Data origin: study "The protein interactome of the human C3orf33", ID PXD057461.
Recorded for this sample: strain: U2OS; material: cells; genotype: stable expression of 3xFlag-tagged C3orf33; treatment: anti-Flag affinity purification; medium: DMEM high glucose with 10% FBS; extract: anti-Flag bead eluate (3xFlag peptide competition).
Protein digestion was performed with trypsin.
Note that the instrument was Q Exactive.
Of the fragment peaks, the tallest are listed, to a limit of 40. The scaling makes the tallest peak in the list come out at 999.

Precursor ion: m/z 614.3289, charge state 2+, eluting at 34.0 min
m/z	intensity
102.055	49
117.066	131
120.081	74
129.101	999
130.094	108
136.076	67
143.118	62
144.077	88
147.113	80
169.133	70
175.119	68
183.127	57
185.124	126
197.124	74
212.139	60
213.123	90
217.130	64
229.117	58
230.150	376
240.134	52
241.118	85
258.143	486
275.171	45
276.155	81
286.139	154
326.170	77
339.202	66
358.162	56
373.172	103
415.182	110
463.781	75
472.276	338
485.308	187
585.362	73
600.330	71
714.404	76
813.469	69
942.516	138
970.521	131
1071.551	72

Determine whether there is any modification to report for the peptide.
Yes, the peptide bears carbamidomethylation on the N-terminus.

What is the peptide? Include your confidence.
{"(+57.02)-VEEVELPVEK": "85%"}

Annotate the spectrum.
| m/z | ion |
|---|---|
| 129.101 | a1 |
| 258.143 | a2 |
| 472.276 | y4 |
| 286.139 | b2 |
| 942.516 | y8 |
| 415.182 | b3 |
| 276.155 | y2 |
| 147.113 | y1 |
| 326.170 | int. PVE |
| 714.404 | y6 |
| 585.362 | y5 |
| 1071.551 | y9 |
| 813.469 | y7 |
| 229.117 | int. EV |
| 358.162 | int. EEV |
| 102.055 | Imm-E |

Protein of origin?
Protein arginine N-methyltransferase 1 (PRMT1, Q99873), residues 146 to 155 (other genes whose proteins hold it: 1).